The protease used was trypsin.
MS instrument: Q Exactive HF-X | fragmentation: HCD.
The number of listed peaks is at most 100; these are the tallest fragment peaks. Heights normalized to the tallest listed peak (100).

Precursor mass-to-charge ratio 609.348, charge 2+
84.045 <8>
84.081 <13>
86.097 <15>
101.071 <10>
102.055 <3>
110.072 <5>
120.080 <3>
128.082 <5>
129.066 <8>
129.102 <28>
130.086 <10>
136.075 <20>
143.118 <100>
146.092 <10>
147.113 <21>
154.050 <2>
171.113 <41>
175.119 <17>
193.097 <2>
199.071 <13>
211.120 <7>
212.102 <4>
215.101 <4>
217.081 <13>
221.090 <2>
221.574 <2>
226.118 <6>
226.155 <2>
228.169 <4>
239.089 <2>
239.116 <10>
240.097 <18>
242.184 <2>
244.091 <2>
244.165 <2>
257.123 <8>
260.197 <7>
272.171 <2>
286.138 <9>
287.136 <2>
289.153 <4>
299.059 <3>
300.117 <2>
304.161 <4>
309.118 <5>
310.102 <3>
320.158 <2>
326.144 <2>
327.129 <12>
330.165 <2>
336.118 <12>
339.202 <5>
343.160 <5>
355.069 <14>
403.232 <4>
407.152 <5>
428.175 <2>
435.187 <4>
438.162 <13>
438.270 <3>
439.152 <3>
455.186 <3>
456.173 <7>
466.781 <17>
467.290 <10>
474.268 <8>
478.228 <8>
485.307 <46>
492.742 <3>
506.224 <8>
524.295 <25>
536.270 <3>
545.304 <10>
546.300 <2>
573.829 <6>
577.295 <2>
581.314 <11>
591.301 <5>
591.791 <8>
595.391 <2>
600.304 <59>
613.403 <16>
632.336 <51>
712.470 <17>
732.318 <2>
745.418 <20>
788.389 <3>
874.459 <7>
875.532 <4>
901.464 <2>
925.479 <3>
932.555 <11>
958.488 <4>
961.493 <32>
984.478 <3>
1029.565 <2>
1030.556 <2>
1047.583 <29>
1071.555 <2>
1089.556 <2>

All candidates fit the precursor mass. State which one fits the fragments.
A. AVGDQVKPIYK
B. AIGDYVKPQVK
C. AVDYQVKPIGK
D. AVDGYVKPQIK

It is D, AVDGYVKPQIK.

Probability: 0.99
Annotation: 84.045 imm. Q-NH3, 84.081 imm. K-NH3, 86.097 imm. L/I, 101.071 imm. Q, 129.102 y1-H2O, 130.086 y1-NH3, 136.075 imm. Y, 143.118 a2, 147.113 y1, 171.113 b2, 193.097 int GY-CO, 215.101 int VD, 221.090 int GY, 226.118 int PQ, 226.155 int KP, 228.169 int VK, 242.184 y2-H2O, 260.197 y2, 286.138 b3, 320.158 int GYV, 336.118 int DGY, 339.202 int PQI, 343.160 b4, 435.187 int VDGY, 438.270 y7++, 466.781 y8++, 478.228 a5, 485.307 y4, 506.224 b5, 524.295 y9++, 573.829 y10++, 613.403 y5, 712.470 y6, 875.532 y7, 932.555 y8, 1029.565 y9-H2O, 1030.556 y9-NH3, 1047.583 y9